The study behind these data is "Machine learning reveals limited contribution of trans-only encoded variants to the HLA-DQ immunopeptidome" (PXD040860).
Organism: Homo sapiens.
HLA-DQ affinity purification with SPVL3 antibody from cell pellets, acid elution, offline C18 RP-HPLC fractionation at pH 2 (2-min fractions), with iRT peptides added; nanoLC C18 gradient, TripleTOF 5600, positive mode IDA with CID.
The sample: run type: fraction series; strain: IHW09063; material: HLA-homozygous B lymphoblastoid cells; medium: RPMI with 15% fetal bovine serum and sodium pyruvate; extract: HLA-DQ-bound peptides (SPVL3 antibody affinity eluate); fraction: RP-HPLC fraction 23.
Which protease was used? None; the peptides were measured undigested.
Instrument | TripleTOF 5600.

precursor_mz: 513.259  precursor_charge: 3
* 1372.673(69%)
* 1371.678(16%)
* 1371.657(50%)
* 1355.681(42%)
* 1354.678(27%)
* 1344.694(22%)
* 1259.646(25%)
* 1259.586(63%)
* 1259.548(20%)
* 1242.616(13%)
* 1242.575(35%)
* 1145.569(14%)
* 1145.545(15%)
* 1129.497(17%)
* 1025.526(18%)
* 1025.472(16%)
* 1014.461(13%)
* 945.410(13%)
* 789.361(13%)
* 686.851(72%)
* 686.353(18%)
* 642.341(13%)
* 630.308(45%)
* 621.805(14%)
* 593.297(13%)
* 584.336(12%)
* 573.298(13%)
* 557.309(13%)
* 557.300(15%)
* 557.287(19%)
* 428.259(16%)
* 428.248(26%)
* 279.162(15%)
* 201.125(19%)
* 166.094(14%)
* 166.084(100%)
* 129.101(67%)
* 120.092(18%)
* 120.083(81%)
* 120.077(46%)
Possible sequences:
#1 DAKIEECKDLNIF | 0.99
Chemical formula: C67H108N16O23S
Calculated mass: 1536.7494 Da
Share of listed intensity explained: 61%
Cleavages seen: 7 of 12
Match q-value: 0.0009
Organism: Homo sapiens
Order not fixed by the main ion series: D1-I4, K8-L10
Peak identities: y1 = 166.084 | imm F = 120.083 | b12(2+) = 686.851 | b12 = 1372.673 | b11 = 1259.586 | b11(2+) = 630.308 | b12-17 = 1355.681 | b11-17 = 1242.575 | b12-18 = 1354.678 | b4 = 428.248 | a12 = 1344.694 | b5 = 557.287 | b6 = 686.353 | y2 = 279.162 | b10 = 1145.545 | b11-17(2+) = 621.805 | b9-18 = 1014.461 | b10(2+) = 573.298 | b7 = 789.361